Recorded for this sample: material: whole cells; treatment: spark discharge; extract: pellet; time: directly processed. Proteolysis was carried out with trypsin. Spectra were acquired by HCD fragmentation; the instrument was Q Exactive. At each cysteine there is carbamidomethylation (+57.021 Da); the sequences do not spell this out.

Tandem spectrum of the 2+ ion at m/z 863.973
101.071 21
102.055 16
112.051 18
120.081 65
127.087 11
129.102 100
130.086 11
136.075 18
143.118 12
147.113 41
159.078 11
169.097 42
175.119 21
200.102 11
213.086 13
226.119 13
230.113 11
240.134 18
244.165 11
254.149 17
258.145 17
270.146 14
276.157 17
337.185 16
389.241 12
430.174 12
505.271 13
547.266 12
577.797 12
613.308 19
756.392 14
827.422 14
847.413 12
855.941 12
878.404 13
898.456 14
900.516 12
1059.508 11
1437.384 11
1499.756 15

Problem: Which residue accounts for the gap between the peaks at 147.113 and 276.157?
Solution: The residue mass of glutamate (E) is 129.043, which matches the gap of 129.044.

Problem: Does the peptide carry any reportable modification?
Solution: No modification to report.

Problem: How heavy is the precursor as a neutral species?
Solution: Subtract 1.00728 from the m/z and multiply the result by 2: 1725.931 Da.

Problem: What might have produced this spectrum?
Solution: KVEQAEAAAQQALIEK
Reliability: firm
Other possibilities: none close

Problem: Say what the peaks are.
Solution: y(1)+ 147.113, y(2)+ 276.157, y(3)+ 389.241, y(8)+ 900.516, y(14)+ 1499.756, b(7)+ 756.392, b(8)+ 827.422, b(9)+ 898.456, b(11)++ 577.797, b(12)++ 613.308, y(1)-H2O+ 129.102, y(1)-NH3+ 130.086, y(2)-H2O+ 258.145, Imm-Q 101.071, Imm-E 102.055

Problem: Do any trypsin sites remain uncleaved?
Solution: 1 in total, after K1.

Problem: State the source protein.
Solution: Uncharacterized protein (D9Q98_004762, A0A9D4YXR7), residues 319 to 334.